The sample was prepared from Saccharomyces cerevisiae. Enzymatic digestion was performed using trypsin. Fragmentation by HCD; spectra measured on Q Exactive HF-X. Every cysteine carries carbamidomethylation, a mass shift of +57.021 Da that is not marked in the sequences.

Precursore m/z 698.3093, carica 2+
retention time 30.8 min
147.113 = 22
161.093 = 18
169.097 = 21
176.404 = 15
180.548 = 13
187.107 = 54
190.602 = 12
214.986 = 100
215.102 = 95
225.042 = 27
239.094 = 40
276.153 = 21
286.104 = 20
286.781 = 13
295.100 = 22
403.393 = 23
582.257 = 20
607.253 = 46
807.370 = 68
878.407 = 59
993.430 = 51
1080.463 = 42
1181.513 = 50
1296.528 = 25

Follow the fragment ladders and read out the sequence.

The precursor at m/z 698.3093 with charge 2+ has a neutral mass of 1394.604 Da.

The y series goes from the C-terminus, and its starting value is water plus a proton (19.018):
y1 147.113: +128.095 = K
y2 276.153: +129.040 = E
y 607.253: +331.100 = residues left unassigned
y 807.370: +200.117 = a gap consistent with L/I + S, or T + V
y 878.407: +71.037 = A
y 993.430: +115.023 = D
y 1080.463: +87.033 = S
y 1181.513: +101.050 = T
y 1296.528: +115.015 = D
Last y ion to MH+: 99.08 = V

Combined: VDTSDA{200.117}{331.100}EK. These steps give only the mass of each gap.

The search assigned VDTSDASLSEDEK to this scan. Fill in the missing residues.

- SL: calculated 200.116, observed 200.117
- SED: calculated 331.102, observed 331.100
Peptide mass: 1394.605 Da (calculated).

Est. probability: 0.99
Annotated peaks:
* 147.113 = y1
* 276.153 = y2
* 607.253 = y5
* 807.370 = y7
* 878.407 = y8
* 993.430 = y9
* 1080.463 = y10
* 1181.513 = y11
* 1296.528 = y12
* 215.102 = b2
* 582.257 = y11-18(2+)
* 187.107 = a2